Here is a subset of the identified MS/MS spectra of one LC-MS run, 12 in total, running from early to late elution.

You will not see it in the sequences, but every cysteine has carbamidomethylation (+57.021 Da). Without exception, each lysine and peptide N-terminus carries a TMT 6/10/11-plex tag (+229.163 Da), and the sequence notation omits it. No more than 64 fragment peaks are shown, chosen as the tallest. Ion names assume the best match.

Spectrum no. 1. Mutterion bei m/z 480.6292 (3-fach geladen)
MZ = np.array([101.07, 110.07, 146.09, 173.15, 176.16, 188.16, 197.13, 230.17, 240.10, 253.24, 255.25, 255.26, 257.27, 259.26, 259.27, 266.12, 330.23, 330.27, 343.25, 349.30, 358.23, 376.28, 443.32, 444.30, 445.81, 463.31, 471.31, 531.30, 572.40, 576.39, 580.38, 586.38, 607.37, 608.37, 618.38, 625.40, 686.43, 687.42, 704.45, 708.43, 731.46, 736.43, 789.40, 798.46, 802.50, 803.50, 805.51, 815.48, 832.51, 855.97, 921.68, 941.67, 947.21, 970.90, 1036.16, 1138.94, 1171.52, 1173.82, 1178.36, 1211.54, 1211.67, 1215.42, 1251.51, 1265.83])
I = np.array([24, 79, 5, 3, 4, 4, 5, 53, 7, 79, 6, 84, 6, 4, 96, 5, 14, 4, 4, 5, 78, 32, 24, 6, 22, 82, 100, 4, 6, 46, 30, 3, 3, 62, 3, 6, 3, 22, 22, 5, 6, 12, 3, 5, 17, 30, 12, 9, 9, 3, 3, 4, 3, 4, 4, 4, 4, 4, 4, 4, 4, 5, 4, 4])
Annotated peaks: {"376.28": "y1 +K", "463.31": "y2 +S", "576.39": "y3 +L", "704.45": "y4 +Q", "832.51": "y5 +Q", "358.23": "b1 +Q", "471.31": "b2 +L", "608.37": "b3 +H", "736.43": "b4 +Q", "686.43": "y4-H2O", "687.42": "y4-NH3", "815.48": "y5-NH3", "330.23": "a1", "443.32": "a2", "580.38": "a3", "708.43": "a4", "266.12": "internal HQ", "101.07": "imm(Q)", "110.07": "imm(H)", "230.17": "tag ion"}
Likeliest peptide: QLHQQLSK
Confidence in the match: firm

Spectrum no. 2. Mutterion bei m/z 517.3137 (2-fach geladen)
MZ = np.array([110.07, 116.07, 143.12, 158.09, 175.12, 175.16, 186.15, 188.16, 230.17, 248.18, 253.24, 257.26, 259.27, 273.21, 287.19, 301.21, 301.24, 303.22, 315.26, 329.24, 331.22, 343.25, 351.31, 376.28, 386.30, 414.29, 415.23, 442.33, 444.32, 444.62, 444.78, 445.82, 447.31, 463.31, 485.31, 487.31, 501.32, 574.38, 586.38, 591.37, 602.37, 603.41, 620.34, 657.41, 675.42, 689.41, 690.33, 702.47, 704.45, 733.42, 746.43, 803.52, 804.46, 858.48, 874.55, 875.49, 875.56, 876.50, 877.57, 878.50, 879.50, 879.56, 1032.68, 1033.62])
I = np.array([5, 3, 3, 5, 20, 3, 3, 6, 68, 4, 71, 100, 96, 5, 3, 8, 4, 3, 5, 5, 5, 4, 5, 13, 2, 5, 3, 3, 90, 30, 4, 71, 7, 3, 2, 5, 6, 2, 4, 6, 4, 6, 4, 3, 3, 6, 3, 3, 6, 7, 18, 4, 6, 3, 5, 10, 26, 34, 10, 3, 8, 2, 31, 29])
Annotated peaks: {"175.12": "y1 +R", "620.34": "y6", "733.42": "y7 +I", "301.21": "b1 +A", "414.29": "b2 +I", "501.32": "b3 +S", "602.37": "b4 +T", "689.41": "b5 +S", "746.43": "b6 +G", "158.09": "y1-NH3", "415.23": "y4-NH3", "273.21": "a1", "386.30": "a2", "574.38": "a4", "1033.62": "parent", "230.17": "tag ion"}
Likeliest peptide: AISTSGIR
Confidence in the match: good

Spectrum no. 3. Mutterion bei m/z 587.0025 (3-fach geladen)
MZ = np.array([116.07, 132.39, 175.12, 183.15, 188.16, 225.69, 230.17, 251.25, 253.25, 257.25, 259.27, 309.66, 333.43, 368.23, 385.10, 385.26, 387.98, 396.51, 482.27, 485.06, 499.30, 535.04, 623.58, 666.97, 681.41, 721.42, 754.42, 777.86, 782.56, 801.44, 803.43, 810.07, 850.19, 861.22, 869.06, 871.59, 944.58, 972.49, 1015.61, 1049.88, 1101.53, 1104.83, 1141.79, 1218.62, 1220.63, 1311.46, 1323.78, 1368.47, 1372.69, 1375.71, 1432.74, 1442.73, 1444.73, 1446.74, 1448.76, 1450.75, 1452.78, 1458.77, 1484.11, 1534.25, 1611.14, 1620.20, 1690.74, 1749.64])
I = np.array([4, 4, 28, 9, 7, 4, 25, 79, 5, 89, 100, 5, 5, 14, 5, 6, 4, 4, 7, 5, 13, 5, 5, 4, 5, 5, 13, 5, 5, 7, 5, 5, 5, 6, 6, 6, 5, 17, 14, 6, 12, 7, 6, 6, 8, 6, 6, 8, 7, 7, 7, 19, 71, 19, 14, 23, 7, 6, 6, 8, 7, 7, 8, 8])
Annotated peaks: {"175.12": "y1 +R", "385.26": "y3 +PI", "499.30": "y4 +N", "754.42": "y7 +GPT", "972.49": "y9 +SM", "1101.53": "y10 +E", "1458.77": "y11 +K", "368.23": "y3-NH3", "482.27": "y4-NH3", "230.17": "tag ion"}
Likeliest peptide: AKESMGPTNPIR
Confidence in the match: good

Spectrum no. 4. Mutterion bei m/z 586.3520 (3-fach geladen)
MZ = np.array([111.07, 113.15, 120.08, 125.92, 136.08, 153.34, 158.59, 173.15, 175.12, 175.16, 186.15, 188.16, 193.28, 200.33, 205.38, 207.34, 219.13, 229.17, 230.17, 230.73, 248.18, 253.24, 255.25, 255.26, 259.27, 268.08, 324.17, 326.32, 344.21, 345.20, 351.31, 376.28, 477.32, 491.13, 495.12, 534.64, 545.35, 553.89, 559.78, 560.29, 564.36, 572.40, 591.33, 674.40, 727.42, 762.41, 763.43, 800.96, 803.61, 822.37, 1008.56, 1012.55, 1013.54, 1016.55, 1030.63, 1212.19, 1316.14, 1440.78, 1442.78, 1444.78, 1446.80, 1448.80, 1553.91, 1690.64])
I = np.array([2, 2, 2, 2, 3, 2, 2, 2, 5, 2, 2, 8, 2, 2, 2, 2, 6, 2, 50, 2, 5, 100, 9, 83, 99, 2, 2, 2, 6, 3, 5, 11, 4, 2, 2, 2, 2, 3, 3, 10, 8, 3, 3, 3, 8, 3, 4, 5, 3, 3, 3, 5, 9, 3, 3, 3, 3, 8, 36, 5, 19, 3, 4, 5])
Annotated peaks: {"376.28": "y1 +K", "477.32": "y2 +T", "564.36": "y3 +S", "727.42": "y4 +Y", "344.21": "b1 +N", "560.29": "b3 +TD", "1030.63": "b5 +KL", "136.08": "imm(Y)", "230.17": "tag ion"}
Likeliest peptide: NTDKLYSTK
Confidence in the match: good

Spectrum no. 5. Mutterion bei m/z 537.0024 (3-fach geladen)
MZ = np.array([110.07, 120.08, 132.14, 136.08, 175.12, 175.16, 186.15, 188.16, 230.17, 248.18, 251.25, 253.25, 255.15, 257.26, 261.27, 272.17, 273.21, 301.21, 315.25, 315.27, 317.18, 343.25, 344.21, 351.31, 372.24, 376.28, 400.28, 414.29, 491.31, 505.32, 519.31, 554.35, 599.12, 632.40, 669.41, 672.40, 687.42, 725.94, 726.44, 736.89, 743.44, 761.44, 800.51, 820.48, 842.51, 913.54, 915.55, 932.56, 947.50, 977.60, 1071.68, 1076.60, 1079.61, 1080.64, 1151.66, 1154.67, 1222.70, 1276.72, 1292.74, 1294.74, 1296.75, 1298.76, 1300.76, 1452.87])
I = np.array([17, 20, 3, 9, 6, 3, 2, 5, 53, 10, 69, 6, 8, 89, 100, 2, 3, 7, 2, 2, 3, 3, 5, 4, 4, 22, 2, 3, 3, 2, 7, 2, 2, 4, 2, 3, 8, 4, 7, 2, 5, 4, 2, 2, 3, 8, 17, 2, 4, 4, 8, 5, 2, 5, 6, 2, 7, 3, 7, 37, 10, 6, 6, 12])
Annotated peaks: {"376.28": "y1 +K", "491.31": "y2 +D", "977.60": "y4 +EK", "301.21": "b1 +A", "372.24": "b2 +A", "519.31": "b3 +F", "632.40": "b4 +L", "761.44": "b5 +E", "273.21": "a1", "120.08": "imm(F)", "230.17": "tag ion"}
Likeliest peptide: AAFLEKDK
Confidence in the match: good

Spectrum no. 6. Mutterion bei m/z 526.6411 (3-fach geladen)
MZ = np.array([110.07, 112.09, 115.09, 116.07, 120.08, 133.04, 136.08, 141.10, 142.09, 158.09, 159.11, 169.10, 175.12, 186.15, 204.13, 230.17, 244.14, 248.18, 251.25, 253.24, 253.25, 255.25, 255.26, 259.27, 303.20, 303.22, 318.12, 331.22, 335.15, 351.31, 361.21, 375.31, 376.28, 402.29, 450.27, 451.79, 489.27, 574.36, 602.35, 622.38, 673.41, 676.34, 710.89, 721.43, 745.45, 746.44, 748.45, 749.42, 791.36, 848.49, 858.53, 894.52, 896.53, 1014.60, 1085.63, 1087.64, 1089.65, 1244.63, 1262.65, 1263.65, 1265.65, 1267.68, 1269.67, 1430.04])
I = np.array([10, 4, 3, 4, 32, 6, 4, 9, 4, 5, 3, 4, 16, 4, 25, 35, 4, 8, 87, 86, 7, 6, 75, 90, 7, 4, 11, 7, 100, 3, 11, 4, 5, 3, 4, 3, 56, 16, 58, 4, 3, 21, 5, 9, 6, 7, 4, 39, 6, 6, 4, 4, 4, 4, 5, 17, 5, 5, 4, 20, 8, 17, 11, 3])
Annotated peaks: {"175.12": "y1 +R", "335.15": "y2 +C", "676.34": "y5 +ILD", "791.36": "y6 +D", "331.22": "b1 +T", "451.79": "b4^2+ +VKD", "622.38": "b7^2+ +ILD", "158.09": "y1-NH3", "318.12": "y2-NH3", "303.22": "a1", "402.29": "a2", "112.09": "imm(R-NH3)", "133.04": "imm(C(cam))", "230.17": "tag ion"}
Likeliest peptide: TVKDILDCR
Confidence in the match: firm

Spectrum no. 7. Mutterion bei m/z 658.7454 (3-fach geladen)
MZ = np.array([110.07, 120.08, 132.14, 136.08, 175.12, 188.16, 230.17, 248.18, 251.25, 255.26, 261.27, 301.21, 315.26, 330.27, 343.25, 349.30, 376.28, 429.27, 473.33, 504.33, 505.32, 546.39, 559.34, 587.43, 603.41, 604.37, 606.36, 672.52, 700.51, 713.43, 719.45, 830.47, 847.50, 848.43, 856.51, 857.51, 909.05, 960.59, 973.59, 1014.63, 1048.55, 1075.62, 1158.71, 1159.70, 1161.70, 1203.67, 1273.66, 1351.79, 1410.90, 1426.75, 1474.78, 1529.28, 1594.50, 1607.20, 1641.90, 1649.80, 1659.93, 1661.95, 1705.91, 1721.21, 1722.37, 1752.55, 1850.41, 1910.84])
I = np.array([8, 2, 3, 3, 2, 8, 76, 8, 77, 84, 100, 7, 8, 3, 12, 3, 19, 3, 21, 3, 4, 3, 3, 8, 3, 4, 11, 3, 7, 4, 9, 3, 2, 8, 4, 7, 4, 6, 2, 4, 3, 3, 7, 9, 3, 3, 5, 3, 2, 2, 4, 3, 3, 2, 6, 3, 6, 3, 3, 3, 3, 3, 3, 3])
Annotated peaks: {"376.28": "y1 +K", "505.32": "y2 +E", "606.36": "y3 +T", "719.45": "y4 +L", "847.50": "y5 +Q", "960.59": "y6 +L", "1075.62": "y7 +D", "1203.67": "y8 +Q", "301.21": "b1 +A", "1014.63": "b5", "830.47": "y5-NH3", "230.17": "tag ion"}
Likeliest peptide: AIKQDLQLTEK
Confidence in the match: good

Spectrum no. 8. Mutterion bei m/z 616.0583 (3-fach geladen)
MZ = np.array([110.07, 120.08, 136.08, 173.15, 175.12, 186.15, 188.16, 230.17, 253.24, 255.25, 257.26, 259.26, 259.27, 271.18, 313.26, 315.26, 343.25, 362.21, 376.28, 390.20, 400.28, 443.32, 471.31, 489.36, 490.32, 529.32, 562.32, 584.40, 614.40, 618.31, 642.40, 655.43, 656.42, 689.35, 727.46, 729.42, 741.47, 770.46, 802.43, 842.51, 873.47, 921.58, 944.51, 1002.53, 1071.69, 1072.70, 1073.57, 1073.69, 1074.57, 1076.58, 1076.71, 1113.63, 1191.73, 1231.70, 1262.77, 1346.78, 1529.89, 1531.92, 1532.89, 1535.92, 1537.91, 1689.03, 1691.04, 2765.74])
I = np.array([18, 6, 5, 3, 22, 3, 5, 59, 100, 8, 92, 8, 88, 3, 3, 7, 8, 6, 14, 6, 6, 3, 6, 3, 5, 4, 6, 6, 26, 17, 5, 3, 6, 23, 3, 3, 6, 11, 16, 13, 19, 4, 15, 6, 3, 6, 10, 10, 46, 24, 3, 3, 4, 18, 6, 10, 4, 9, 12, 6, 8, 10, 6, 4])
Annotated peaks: {"376.28": "y1 +K", "1076.71": "y5", "1191.73": "y6 +D", "1262.77": "y7 +A", "343.25": "b1 +L", "400.28": "b2 +G", "471.31": "b3 +A", "584.40": "b4 +L", "655.43": "b5 +A", "770.46": "b6 +D", "1113.63": "b9 +TLE", "315.26": "a1", "443.32": "a3", "230.17": "tag ion"}
Likeliest peptide: LGALADTLEKK
Confidence in the match: good

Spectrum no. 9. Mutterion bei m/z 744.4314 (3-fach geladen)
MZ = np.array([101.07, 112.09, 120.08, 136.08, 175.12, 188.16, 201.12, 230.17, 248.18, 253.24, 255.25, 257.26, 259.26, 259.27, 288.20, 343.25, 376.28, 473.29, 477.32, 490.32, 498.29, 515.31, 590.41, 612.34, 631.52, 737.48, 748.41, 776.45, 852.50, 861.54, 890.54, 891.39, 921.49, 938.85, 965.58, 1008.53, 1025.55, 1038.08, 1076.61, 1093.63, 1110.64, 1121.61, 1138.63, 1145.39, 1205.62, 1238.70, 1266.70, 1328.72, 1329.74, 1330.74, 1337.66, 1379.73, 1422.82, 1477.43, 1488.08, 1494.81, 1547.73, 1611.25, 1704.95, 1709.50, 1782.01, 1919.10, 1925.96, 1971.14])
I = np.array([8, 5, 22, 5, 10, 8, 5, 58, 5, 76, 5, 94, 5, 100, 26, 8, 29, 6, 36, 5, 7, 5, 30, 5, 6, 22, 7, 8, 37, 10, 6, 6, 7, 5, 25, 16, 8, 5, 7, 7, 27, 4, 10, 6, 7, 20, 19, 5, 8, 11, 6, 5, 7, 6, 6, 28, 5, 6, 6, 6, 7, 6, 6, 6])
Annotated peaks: {"376.28": "y1 +K", "477.32": "y2 +T", "590.41": "y3 +L", "737.48": "y4 +F", "852.50": "y5 +D", "965.58": "y6 +I", "1093.63": "y7 +Q", "515.31": "b2 +ER", "1025.55": "b7", "1138.63": "b8 +L", "1266.70": "b9 +Q", "1494.81": "b11 +ID", "1076.61": "y7-NH3", "498.29": "b2-NH3", "921.49": "b6-NH3", "1008.53": "b7-NH3", "1121.61": "b8-NH3", "1238.70": "a9", "101.07": "imm(Q)", "112.09": "imm(R-NH3)", "120.08": "imm(F)", "230.17": "tag ion"}
Likeliest peptide: ERPPTQSLQIDFLTK
Confidence in the match: firm

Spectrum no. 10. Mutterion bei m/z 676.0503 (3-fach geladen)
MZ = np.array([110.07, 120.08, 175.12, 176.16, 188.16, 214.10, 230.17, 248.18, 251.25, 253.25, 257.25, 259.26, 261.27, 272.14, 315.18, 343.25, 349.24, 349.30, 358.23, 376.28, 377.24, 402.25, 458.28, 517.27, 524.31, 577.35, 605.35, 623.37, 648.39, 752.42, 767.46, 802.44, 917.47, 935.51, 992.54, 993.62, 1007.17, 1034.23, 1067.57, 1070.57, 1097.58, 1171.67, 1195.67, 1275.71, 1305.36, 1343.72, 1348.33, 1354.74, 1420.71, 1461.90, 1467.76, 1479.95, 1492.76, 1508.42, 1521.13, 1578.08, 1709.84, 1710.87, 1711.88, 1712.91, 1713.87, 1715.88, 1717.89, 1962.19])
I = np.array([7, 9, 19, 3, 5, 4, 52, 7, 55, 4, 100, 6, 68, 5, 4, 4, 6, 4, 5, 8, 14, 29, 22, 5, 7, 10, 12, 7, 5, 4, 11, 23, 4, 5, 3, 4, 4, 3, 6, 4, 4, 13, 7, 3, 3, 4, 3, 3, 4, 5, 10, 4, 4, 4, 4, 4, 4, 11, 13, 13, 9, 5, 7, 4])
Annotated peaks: {"175.12": "y1 +R", "402.25": "y3 +LN", "517.27": "y4 +D", "802.44": "y7 +TAL", "917.47": "y8 +D", "377.24": "b1 +F", "524.31": "b2 +F", "623.37": "b3 +V", "752.42": "b4 +E", "272.14": "y2-NH3", "349.24": "a1", "120.08": "imm(F)", "230.17": "tag ion"}
Likeliest peptide: FFVEKDTALDLNR
Confidence in the match: firm

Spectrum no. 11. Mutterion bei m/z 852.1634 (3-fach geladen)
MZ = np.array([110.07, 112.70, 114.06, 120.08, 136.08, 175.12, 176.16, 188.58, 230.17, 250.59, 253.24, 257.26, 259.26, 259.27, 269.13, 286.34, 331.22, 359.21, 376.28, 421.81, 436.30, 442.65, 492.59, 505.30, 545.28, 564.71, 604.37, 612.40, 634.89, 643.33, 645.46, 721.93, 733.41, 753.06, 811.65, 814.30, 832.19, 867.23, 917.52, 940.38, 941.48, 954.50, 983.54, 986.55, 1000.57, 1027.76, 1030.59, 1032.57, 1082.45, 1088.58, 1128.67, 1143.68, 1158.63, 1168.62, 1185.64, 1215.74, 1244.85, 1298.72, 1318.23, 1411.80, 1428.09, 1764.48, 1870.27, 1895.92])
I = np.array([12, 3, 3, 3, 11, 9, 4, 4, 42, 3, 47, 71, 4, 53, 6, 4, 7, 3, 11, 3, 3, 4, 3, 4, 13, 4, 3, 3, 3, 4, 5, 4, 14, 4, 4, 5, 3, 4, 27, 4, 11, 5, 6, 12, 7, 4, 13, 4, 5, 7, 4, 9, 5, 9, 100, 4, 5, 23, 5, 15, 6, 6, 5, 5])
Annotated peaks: {"175.12": "y1 +R", "917.52": "y8", "1088.58": "y10 +GN", "1185.64": "y11 +P", "1298.72": "y12 +L", "1411.80": "y13 +L", "359.21": "b1 +E", "545.28": "b3 +AD", "1030.59": "b5 +KQ", "1143.68": "b6 +L", "1168.62": "y11-NH3", "331.22": "a1", "269.13": "internal PGN", "120.08": "imm(F)", "230.17": "tag ion"}
Likeliest peptide: EADKQLLLPGNPQGTFLVR
Confidence in the match: firm

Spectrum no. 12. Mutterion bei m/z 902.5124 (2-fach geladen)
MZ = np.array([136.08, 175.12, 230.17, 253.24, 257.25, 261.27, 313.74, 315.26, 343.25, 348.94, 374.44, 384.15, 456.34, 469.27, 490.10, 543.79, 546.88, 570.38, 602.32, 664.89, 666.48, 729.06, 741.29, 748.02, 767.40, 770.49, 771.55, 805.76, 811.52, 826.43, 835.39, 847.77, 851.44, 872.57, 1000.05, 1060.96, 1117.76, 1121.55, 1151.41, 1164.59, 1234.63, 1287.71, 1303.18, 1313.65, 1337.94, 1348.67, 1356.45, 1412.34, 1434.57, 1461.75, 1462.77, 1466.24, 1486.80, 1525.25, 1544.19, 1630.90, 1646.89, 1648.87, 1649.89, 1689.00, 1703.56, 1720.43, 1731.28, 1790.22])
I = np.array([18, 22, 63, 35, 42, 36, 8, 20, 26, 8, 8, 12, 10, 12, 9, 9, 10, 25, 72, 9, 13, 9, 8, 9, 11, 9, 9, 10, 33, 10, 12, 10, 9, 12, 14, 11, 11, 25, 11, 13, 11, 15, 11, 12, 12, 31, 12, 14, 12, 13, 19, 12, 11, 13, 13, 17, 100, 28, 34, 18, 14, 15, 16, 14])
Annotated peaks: {"175.12": "y1 +R", "602.32": "y5", "1121.55": "y10", "1234.63": "y11 +L", "1348.67": "y12 +N", "1461.75": "y13 +L", "343.25": "b1 +L", "456.34": "b2 +L", "570.38": "b3 +N", "811.52": "b6 +LGA", "315.26": "a1", "136.08": "imm(Y)", "230.17": "tag ion"}
Likeliest peptide: LLNLGAYIDAIQDR
Confidence in the match: firm

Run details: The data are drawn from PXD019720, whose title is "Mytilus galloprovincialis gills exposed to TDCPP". This one is from Mytilus galloprovincialis. Recorded for this sample: run type: fraction series; material: gills; mixed conditions: control, solvent control (acetone) and TDCPP 10 µg/L at 7 and 28 days; extract: high pH reversed-phase peptide fraction; fraction: fraction 6. The peptides result from digestion with trypsin. Instrument: LTQ Orbitrap Elite.